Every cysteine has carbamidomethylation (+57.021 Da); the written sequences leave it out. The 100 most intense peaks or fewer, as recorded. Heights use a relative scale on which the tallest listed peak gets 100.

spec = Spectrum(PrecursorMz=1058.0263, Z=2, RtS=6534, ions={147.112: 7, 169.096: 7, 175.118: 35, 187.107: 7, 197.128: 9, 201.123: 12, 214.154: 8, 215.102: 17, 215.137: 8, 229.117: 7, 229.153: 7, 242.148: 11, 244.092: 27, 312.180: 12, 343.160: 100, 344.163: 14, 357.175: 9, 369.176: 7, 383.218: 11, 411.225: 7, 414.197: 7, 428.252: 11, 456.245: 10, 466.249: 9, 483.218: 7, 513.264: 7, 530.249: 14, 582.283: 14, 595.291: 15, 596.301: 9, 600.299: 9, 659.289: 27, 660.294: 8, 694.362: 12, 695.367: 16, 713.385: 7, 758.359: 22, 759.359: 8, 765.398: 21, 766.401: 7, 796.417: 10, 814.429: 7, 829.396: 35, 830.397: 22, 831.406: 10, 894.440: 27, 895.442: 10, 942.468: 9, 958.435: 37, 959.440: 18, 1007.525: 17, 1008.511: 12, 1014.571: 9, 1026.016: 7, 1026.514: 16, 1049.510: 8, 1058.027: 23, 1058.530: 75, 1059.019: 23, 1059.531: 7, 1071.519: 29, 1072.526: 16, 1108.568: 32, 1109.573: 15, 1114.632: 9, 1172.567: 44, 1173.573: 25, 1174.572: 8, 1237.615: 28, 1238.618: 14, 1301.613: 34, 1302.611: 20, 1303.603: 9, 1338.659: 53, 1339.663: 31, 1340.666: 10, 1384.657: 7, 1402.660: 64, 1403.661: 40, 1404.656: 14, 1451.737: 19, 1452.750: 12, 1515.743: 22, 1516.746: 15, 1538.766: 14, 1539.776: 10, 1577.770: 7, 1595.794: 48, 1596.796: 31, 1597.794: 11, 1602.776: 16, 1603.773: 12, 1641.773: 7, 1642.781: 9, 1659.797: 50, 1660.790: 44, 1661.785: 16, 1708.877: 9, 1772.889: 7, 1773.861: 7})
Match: VN[+0.9840]QIGSLTETLEAVEM[+15.9949]AHR
Probability correct: 95%
Mods: deamidation on N2 and oxidation on M16
Chemical formula: C88H147N25O33S
Calculated mass: 2114.0314 Da
Mass error: +3.1 ppm
Backbone bonds with an ion: 17 of 18
Precursor neutral mass: 2114.038 Da
Ions assigned:
ion	m/z
y1	175.118
y2	312.180
y3	383.218
y4	530.249
y5	659.289
y6	758.359
y7	829.396
y8	958.435
y9	1071.519
y10	1172.567
y11	1301.613
y12	1402.660
y13	1515.743
y14	1602.776
y15	1659.797
y16	1772.889
b2	215.102
b3	343.160
b4	456.245
b5	513.264
b6	600.299
b7	713.385
b8	814.429
y4-CH4SO	466.249
y5-CH4SO	595.291
y6-CH4SO	694.362
y7-CH4SO	765.398
y8-CH4SO	894.440
y9-CH4SO	1007.525
y10-CH4SO	1108.568
y11-CH4SO	1237.615
y12-CH4SO	1338.659
y12-H2O	1384.657
y13-CH4SO	1451.737
y15-CH4SO	1595.794
y15-H2O	1641.773
y15-NH3	1642.781
y16-CH4SO	1708.877
y17-NH3^2	942.468
b6-H2O	582.283
b7-H2O	695.367
b8-H2O	796.417
b10-H2O	1026.514
a2	187.107
a4	428.252
precursor-CH4SO^2	1026.016
precursor-NH3^2	1049.510
precursor^2	1058.027
internal LT-H2O	197.128
internal SL	201.123
internal QI-CO	214.154
internal LT	215.137
internal VE	229.117
internal QI	242.148
internal N[+0.9840]Q	244.092
internal N[+0.9840]QI	357.175
internal N[+0.9840]QIG	414.197
b3 iso1	344.163
y5 iso1	660.294
y6 iso1	759.359
y7-CH4SO iso1	766.401
y7 iso1	830.397
y7 iso2	831.406
y8-CH4SO iso1	895.442
y8 iso1	959.440
y9 iso1	1072.526
y10-CH4SO iso1	1109.573
y10 iso1	1173.573
y10 iso2	1174.572
y11-CH4SO iso1	1238.618
y11 iso1	1302.611
y11 iso2	1303.603
y12-CH4SO iso1	1339.663
y12-CH4SO iso2	1340.666
y12 iso1	1403.661
y12 iso2	1404.656
y13-CH4SO iso1	1452.750
y13 iso1	1516.746
y15-CH4SO iso1	1596.796
y15-CH4SO iso2	1597.794
y14 iso1	1603.773
y15 iso1	1660.790
y15 iso2	1661.785

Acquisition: Proteolysis: trypsin. Acquired on Q Exactive Plus with HCD.